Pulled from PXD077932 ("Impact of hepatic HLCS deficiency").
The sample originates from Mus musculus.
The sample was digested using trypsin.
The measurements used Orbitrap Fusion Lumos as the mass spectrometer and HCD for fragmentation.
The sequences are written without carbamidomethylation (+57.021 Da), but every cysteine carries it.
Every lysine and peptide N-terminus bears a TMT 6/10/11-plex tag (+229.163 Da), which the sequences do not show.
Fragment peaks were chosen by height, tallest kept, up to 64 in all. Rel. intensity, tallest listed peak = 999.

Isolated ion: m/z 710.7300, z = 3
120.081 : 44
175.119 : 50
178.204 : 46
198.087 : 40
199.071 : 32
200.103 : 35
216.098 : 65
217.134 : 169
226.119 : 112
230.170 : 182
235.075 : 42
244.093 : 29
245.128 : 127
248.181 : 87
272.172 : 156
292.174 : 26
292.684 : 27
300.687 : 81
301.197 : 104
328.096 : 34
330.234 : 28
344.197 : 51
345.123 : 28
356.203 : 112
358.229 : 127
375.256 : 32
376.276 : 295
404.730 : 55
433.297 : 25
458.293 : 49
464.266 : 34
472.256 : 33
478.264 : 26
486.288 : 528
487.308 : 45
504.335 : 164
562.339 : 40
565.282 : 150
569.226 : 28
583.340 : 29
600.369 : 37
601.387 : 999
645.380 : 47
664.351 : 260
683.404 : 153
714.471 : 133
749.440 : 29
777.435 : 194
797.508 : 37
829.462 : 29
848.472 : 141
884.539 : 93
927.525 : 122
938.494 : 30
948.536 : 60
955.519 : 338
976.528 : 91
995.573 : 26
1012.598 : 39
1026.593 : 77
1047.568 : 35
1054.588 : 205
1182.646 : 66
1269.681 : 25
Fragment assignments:
120.081 immonium F
198.087 int(QS-H2O)
216.098 int(QS)
217.134 int(PF-CO)
226.119 int(QP)
230.170 cleaved tag
235.075 int(SM[Oxidation])
245.128 int(PF)
292.684 y3-NH3²⁺
301.197 y3²⁺
330.234 a1
344.197 int(PFV)
358.229 b1
376.276 y1
458.293 a2
472.256 int(QPFV)
486.288 b2
487.308 y2-NH3
504.335 y2
583.340 b3
601.387 y3
714.471 y4
797.508 y5-CH4SO
884.539 y6-CH4SO
927.525 a6
938.494 b6-NH3
948.536 y6
955.519 b6
1012.598 y7-CH4SO
1026.593 a7
1054.588 b7
1182.646 b8
1269.681 b9
Plausible peptides:
- QQPQPFVQSM[Oxidation]LPQK [99%]
Mods: oxidation on M10 | Molecular formula: C90[13C]8H158N22[15N]2O26S | Precursor mass error: -1.3 ppm | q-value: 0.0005 | Protein's organism: Mus musculus